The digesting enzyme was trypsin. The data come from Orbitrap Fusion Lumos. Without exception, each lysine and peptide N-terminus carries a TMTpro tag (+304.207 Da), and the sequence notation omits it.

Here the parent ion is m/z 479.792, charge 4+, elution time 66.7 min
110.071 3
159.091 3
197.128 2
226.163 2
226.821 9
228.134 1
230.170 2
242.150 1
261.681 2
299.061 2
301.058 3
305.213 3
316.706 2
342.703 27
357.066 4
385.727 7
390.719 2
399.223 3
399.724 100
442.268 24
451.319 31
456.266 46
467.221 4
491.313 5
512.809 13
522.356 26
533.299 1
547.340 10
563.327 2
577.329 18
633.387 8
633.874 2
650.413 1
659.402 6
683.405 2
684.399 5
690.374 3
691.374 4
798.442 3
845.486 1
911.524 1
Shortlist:
#1 LEHNIIELQAK (confidence 0.99)
Formula: C74[13C]14H148N18[15N]4O24; Monoisotopic mass: 1915.1388 Da; Explained intensity: 78%; Residues whose order the peaks leave open: L1-E2
Assignments:
| m/z | ion |
|---|---|
| 110.071 | imm H |
| 226.163 | y1(2+) |
| 228.134 | internal NI |
| 242.150 | internal LQ |
| 261.681 | y2(2+) |
| 305.213 | whole tag |
| 342.703 | b3(2+) |
| 390.719 | b4-H2O(2+) |
| 399.724 | b4(2+) |
| 451.319 | y1 |
| 456.266 | b5(2+) |
| 512.809 | b6(2+) |
| 522.356 | y2 |
| 547.340 | b2 |
| 577.329 | b7(2+) |
| 633.387 | y3-NH3 |
| 633.874 | b8(2+) |
| 650.413 | y3 |
| 684.399 | b3 |
| 798.442 | b4 |
| 911.524 | b5 |